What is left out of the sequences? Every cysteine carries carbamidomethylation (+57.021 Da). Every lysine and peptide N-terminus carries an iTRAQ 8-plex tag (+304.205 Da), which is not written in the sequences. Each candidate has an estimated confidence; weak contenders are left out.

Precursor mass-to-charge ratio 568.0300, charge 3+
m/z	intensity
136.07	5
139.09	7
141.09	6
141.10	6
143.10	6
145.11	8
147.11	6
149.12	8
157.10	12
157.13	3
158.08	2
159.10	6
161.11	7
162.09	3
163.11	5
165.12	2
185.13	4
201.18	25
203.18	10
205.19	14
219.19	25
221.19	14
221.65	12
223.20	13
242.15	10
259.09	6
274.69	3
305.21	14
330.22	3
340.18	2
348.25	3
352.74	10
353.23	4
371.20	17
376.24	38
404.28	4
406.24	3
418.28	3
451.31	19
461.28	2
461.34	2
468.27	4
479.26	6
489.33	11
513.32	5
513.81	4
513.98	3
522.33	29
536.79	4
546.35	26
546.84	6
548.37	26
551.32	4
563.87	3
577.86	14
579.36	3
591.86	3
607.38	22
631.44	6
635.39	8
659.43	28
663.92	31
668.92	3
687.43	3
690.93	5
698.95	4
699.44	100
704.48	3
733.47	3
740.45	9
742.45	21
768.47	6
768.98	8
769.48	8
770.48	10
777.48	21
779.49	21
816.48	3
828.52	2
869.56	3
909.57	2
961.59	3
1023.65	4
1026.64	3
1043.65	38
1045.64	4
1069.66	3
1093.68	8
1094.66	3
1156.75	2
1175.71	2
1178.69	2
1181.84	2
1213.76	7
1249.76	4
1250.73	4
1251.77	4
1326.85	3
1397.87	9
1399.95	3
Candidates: {"ALGLPLERPK": "99%"}
Calculated monoisotopic mass: 1701.0762 Da; Share of listed intensity explained: 37%; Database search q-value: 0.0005; Species: Phaeodactylum tricornutum; Precursor neutral mass: 1701.068 Da; Residues whose order the peaks leave open: P5-L6
Explained peaks: y1 = 451.31, y2 = 548.37, y2²⁺ = 274.69, y3 = 704.48, y3²⁺ = 352.74, y6 = 1043.65, y6²⁺ = 522.33, y7 = 1156.75, y8 = 1213.76, y8²⁺ = 607.38, y9 = 1326.85, y9²⁺ = 663.92, b1 = 376.24, b2 = 489.33, b3 = 546.35, b4 = 659.43, b6 = 869.56, b8²⁺ = 577.86, b9 = 1251.77, y3-NH3 = 687.43, y4-NH3 = 816.48, y6-NH3 = 1026.64, y6-H2O²⁺ = 513.32, y6-NH3²⁺ = 513.81, a1 = 348.25, a2 = 461.34, a4 = 631.44, int. PLE = 340.18

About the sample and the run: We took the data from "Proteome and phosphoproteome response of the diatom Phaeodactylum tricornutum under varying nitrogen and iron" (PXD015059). In terms of species, the sample is from Phaeodactylum tricornutum. Sample conditions: material: cells. Proteins were cut into peptides with trypsin. The mass spectrometer used for acquisition was LTQ Orbitrap Velos.